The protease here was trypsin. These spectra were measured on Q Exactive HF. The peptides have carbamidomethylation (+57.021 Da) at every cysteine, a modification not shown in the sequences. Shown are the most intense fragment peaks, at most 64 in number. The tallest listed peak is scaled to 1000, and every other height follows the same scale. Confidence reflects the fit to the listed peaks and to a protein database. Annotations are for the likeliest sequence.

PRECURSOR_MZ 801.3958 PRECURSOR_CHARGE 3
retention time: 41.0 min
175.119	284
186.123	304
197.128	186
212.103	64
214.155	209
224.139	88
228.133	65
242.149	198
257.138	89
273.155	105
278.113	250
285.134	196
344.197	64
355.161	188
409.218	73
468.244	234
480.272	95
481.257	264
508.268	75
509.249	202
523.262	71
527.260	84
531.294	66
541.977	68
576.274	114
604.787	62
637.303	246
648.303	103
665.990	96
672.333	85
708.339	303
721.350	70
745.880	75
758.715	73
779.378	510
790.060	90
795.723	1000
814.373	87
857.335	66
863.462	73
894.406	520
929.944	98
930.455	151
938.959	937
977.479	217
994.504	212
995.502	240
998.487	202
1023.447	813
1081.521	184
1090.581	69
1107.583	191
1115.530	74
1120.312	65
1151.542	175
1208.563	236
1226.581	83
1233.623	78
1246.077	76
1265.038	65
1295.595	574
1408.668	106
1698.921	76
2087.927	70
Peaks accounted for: 175.119 = y1 | 186.123 = internal GK | 214.155 = a2 | 224.139 = b2-18 | 242.149 = b2 | 257.138 = internal FH-28 | 273.155 = internal SGK | 278.113 = internal NY | 285.134 = internal FH | 409.218 = y3 | 508.268 = b4-18 | 509.249 = b4-17 | 523.262 = y4 | 576.274 = y10(2+) | 604.787 = y11(2+) | 637.303 = y5 | 648.303 = y12(2+) | 708.339 = y6 | 745.880 = b13-18(2+) | 779.378 = y7 | 795.723 = p-17(3+) | 894.406 = y8 | 929.944 = y17-18(2+) | 938.959 = y17(2+) | 977.479 = b8-17 | 994.504 = b8 | 995.502 = b8 iso1 | 998.487 = y18-18(2+) | 1023.447 = y9 | 1107.583 = b9 | 1151.542 = y10 | 1208.563 = y11 | 1233.623 = b11-18 | 1295.595 = y12 | 1408.668 = y13
Peptide: QLFHPEQ[Deamidated]LISGKEDAANNYAR
Confidence: 0.90
Theoretical neutral mass: 2401.1662 Da; Mass error: -0.3 ppm; Backbone bonds with an ion: 14 of 20; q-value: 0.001; Neutral mass: 2401.166 Da